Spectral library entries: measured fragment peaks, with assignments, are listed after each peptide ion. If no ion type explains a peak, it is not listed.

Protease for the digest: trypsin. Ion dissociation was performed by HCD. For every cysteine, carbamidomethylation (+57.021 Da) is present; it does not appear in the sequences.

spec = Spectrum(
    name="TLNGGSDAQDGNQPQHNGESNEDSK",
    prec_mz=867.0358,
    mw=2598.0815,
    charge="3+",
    msms=[(172.071, 9, "internal-NG"), (187.144, 100, "a2"), (215.139, 27, "b2"), (234.144, 20, "y2"), (671.284, 10, "y12++"), (679.287, 6, "y6"), (795.655, 24, "y23+++"), (820.847, 12, "y15++"), (861.030, 11, "p-H2O+++"), (861.357, 29, "p-NH3+++"), (865.348, 6, "y8"), (878.361, 10, "y16++"), (977.907, 12, "y18++"), (979.393, 7, "y9"), (1035.420, 7, "y19++"), (1078.938, 6, "y20++"), (1107.442, 7, "y21++"), (1116.459, 6, "y10"), (1135.958, 18, "y22++"), (1184.468, 10, "y23-NH3++"), (1192.979, 34, "y23++"), (1341.562, 16, "y12")]
)
Assignment confidence: secure

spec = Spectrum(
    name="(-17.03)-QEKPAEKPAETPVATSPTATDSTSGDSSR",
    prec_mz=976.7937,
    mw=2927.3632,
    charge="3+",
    msms=[(169.097, 11, "internal-PA"), (169.133, 18, "internal-PV-CO"), (171.113, 11, "internal-VA"), (175.119, 9, "y1"), (181.097, 9, "internal-TP-H2O"), (197.128, 13, "internal-PV"), (199.108, 9, "internal-TP"), (268.165, 10, "internal-PVA"), (298.139, 16, "internal-PAE"), (349.183, 28, "y3"), (426.234, 11, "internal-EKPA"), (641.280, 36, "y13++"), (666.305, 18, "b6"), (684.796, 8, "y14++"), (694.857, 8, "b13++"), (709.308, 8, "y7"), (730.373, 10, "b14++"), (771.892, 8, "b15-H2O++"), (780.900, 9, "b15++"), (794.399, 12, "b7"), (796.341, 37, "y8"), (815.409, 14, "b16-H2O++"), (824.412, 20, "b16++"), (911.367, 20, "y9"), (971.122, 15, "p-NH3+++"), (1012.417, 31, "y10"), (1083.454, 21, "y11"), (1091.543, 9, "b10"), (1184.500, 19, "y12"), (1192.585, 17, "b11"), (1263.538, 8, "y13-H2O"), (1281.553, 100, "y13"), (1368.585, 26, "y14"), (1469.633, 23, "y15"), (1540.668, 15, "y16"), (1647.818, 9, "b16")]
)
Assignment confidence: secure